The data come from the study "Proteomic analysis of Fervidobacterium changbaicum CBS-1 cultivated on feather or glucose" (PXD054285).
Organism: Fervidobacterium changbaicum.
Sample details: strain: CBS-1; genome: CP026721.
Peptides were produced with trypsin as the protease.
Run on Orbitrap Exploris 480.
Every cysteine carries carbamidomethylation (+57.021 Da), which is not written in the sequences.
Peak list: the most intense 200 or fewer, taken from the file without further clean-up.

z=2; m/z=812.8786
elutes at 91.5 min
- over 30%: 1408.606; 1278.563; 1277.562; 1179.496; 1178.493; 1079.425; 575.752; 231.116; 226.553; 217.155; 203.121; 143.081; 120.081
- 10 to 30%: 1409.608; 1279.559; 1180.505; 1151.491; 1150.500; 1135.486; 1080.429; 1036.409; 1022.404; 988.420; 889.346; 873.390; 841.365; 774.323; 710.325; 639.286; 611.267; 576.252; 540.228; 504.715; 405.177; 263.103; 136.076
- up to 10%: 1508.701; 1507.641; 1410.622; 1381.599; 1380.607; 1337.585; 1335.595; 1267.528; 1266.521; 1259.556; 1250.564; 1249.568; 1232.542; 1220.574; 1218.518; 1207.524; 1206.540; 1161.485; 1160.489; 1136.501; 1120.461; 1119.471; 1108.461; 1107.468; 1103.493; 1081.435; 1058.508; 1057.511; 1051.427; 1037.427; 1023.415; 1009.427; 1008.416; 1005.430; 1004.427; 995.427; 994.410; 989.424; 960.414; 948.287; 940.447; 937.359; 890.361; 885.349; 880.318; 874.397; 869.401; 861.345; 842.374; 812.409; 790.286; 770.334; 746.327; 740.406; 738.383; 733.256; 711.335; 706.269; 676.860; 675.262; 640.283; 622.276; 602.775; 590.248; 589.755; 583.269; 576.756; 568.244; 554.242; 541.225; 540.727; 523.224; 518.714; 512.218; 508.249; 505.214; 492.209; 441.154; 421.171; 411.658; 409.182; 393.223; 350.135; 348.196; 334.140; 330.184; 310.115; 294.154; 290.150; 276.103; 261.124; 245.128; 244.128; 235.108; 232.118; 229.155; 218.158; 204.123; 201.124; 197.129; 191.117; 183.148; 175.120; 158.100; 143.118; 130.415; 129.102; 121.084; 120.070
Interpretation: AAFDYAMDHGVVMVV (0.99)
Monoisotopic mass: 1623.7425 Da; Intensity explained: 63%; Bond coverage: 11 of 14; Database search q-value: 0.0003; Taxon: Fervidobacterium changbaicum; Observed mass: 1623.743 Da; Termini: one end was not made by the enzyme; Stretches of unproven order: M7-D8
Explained peaks: y2 217.155, y3 348.196, y7 740.406, y10 1057.511, y11 1220.574, y12 1335.595, b2 143.081, b3 290.150, b4 405.177, b5 568.244, b6 639.286, b8 885.349, b9 1022.404, b10 1079.425, b11 1178.493, b11++ 589.755, b12 1277.562, b13 1408.606, y3-H2O 330.184, b11-H2O 1160.489, b12-H2O 1259.556, a9 994.410, a10 1051.427, a11 1150.500, a12 1249.568, a13 1380.607, internal VM-CO 203.121, internal VM 231.116, internal YA 235.108, internal FD 263.103, internal HGV 294.154, internal DHG 310.115, internal AFD 334.140, internal DYA 350.135, internal HGVV 393.223, internal DHGV 409.182, internal MDHG 441.154, immonium F 120.081, immonium Y 136.076, immonium F iso1 121.084, internal VM-CO iso1 204.123, y2 iso1 218.158, internal VM iso1 232.118, b9 iso1 1023.415, y10 iso1 1058.508, b10 iso1 1080.429, b10 iso2 1081.435, b11-H2O iso1 1161.485, b11 iso1 1179.496, b11 iso2 1180.505, a12 iso1 1250.564, b12 iso1 1278.563, b12 iso2 1279.559, a13 iso1 1381.599, b13 iso1 1409.608, b13 iso2 1410.622